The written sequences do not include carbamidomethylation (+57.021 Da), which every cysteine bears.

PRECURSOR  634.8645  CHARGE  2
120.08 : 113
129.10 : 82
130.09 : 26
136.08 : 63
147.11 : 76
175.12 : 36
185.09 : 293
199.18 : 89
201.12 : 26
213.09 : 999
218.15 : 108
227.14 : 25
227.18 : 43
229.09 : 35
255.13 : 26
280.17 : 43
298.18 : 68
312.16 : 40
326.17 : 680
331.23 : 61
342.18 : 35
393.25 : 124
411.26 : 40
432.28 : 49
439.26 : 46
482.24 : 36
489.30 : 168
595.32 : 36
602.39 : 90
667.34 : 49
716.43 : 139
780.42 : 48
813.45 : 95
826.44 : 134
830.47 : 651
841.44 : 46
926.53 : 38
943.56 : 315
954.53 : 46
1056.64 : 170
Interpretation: [Delta:H(2)C(2)]-ADLINNLGTIAK
Confidence: probable
Modifications: an acetaldehyde adduct on the N-terminus; Theoretical neutral mass: 1267.7136 Da; Mass error: +0.7 ppm; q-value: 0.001; Order taken from the database: A1-D2
Assignments:
- 213.09: b2+
- 326.17: b3+
- 830.47: y8+
- 943.56: y9+
- 185.09: a2+
- 1056.64: y10+
- 489.30: y5+
- 716.43: y7+
- 218.15: y2+
- 813.45: y8-NH3+
- 602.39: y6+
- 199.18: int LI-CO
- 129.10: y1-H2O+
- 147.11: y1+
- 298.18: a3+
- 331.23: y3+
- 432.28: y4+
- 667.34: b6+
- 780.42: b7+
- 439.26: b4+
- 227.18: int LI
- 411.26: a4+
- 926.53: y9-NH3+
- 229.09: int NN
- 342.18: int INN
- 130.09: y1-NH3+
- 201.12: y2-NH3+

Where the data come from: The sample was sourced from Homo sapiens. Sample details: strain: HEK293; material: cell lysate pull-down (bound fraction); extract: nanotrap immunoprecipitation. The peptides result from digestion with trypsin. The mass spectrometer used for acquisition was Q Exactive HF. Fragment m/z values are singly charged equivalents where a charge could be assigned, and as recorded otherwise.